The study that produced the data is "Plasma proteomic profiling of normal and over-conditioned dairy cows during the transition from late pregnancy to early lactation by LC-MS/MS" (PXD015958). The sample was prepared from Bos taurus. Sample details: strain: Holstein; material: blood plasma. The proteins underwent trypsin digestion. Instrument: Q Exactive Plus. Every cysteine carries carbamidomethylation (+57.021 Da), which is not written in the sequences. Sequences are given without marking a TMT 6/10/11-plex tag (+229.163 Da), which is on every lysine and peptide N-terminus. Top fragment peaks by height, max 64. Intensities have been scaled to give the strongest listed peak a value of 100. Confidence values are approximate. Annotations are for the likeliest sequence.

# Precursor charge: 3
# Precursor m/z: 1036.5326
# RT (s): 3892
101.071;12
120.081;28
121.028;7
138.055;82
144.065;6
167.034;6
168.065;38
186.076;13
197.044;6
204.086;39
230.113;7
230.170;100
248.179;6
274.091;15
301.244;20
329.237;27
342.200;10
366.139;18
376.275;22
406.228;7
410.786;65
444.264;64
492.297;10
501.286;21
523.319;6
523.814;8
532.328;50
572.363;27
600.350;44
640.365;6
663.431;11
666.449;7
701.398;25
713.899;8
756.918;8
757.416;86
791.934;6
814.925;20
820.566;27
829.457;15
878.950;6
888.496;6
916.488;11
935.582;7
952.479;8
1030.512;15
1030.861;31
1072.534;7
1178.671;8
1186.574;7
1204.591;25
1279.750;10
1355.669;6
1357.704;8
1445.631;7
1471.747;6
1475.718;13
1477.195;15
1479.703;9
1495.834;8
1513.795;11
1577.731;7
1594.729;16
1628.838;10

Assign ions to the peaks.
[(230.170, "intact tag"), (757.416, "y9²⁺"), (410.786, "y3²⁺"), (444.264, "b2"), (532.328, "y5²⁺"), (600.350, "b4"), (1030.861, "parent-NH3³⁺"), (120.081, "imm F"), (820.566, "y3"), (329.237, "b1"), (701.398, "b5"), (1204.591, "b10"), (376.275, "y1"), (501.286, "b3"), (814.925, "y10²⁺"), (301.244, "a1"), (1594.729, "b13"), (1030.512, "parent-H2O³⁺"), (829.457, "b6"), (101.071, "imm Q"), (916.488, "b7"), (1513.795, "y9"), (1628.838, "y10"), (1479.703, "b12"), (952.479, "y12²⁺"), (1178.671, "y6"), (1495.834, "y9-H2O"), (523.814, "y5-NH3²⁺"), (713.899, "y8²⁺"), (230.113, "internal TQ"), (1186.574, "b10-H2O"), (935.582, "y4"), (1577.731, "b13-NH3"), (1072.534, "b9-H2O"), (878.950, "y11²⁺"), (888.496, "a7"), (523.319, "y5-H2O²⁺"), (640.365, "y7²⁺")]

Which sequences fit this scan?
VDGVTQSSSNFQN[Deamidated]SFTDQDSKK
Conf.: very strong

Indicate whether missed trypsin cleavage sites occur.
Yes, 1: after K21.